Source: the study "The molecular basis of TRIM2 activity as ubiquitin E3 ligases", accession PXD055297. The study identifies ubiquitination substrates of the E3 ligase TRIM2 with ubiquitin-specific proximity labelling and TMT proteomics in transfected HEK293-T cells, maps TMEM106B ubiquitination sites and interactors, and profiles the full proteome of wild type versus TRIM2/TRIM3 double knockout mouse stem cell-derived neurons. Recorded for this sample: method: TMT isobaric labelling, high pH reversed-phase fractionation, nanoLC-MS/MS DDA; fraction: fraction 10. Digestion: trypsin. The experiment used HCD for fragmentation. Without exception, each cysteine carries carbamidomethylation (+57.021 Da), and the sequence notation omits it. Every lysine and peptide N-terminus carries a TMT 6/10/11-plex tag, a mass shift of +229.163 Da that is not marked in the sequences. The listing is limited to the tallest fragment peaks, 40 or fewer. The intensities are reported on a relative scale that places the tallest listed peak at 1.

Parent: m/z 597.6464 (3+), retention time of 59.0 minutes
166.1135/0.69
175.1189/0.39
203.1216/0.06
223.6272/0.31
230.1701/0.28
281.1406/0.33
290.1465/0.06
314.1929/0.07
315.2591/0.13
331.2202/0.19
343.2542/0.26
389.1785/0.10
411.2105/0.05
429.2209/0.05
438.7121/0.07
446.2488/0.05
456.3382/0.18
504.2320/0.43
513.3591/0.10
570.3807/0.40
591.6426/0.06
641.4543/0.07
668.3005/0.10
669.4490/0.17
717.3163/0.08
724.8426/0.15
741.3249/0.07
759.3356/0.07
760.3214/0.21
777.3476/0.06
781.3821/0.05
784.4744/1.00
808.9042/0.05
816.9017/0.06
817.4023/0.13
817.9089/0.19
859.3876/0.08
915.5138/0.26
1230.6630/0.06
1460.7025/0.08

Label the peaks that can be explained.
166.1135 y2^2+
175.1189 y1
223.6272 y3^2+
230.1701 cleaved tag
281.1406 y4^2+
314.1929 y2-NH3
315.2591 a1
331.2202 y2
343.2542 b1
389.1785 y6^2+
429.2209 y3-NH3
438.7121 y7^2+
446.2488 y3
456.3382 b2
504.2320 y8^2+
513.3591 b3
570.3807 b4
591.6426 parent-H2O^3+
641.4543 a5
668.3005 y12^2+
669.4490 b5
724.8426 y13^2+
759.3356 y6-H2O
760.3214 y6-NH3
777.3476 y6
784.4744 b6
808.9042 b13^2+
859.3876 y7-NH3
915.5138 b7
1230.6630 b10
1460.7025 b12

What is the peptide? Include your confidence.
LIGGVDMVTDDDRR
Confidence in the match: high, 99%